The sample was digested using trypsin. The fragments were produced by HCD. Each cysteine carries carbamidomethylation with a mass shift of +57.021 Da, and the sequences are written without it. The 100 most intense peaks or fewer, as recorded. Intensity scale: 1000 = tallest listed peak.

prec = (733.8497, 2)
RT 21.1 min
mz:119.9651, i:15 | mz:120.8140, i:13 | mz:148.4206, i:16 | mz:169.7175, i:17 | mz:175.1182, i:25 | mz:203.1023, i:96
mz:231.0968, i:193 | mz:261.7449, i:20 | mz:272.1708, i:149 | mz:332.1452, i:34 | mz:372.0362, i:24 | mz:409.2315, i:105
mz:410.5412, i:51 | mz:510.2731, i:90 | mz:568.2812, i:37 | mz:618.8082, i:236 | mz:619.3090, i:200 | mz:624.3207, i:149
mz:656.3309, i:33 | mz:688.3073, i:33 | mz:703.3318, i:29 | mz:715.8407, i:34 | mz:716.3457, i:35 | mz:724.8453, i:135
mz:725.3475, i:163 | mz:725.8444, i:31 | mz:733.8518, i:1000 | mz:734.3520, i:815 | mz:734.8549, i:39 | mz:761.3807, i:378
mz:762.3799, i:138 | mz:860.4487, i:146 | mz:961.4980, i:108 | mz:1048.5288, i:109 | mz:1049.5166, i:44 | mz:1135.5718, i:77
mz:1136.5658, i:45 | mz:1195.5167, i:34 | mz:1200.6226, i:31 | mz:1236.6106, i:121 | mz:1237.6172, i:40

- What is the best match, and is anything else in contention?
  TETSSTVHNTHPR
Match confidence: confident
Also possible: -

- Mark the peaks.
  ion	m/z
y1	175.12
a2	203.10
b2	231.10
y2	272.17
b3	332.15
y3	409.23
y4	510.27
y10^2+	568.28
y11^2+	618.81
y11^2+ M+1	619.31
y5	624.32
b7-18	688.31
p-18^2+	724.85
p-17^2+	725.35
p-17^2+ M+1	725.84
p^2+	733.85
p^2+ M+1	734.35
p^2+ M+2	734.85
y6	761.38
y6 M+1	762.38
y7	860.45
y8	961.50
y9	1048.53
y10	1135.57
y10 M+1	1136.57
y11	1236.61
y11 M+1	1237.62

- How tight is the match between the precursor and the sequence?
  The computed m/z is 733.8528; the error is therefore -4.2 ppm.

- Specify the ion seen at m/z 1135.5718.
  m/z: 1135.5718 | Ion: y10 | Description: the last 10 residues (SSTVHNTHPR), charge 1+

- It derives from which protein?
  Follicle-stimulating hormone receptor (FSHR, P23945), residues 656 to 668.

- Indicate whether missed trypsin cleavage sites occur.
  Missed cleavages: none.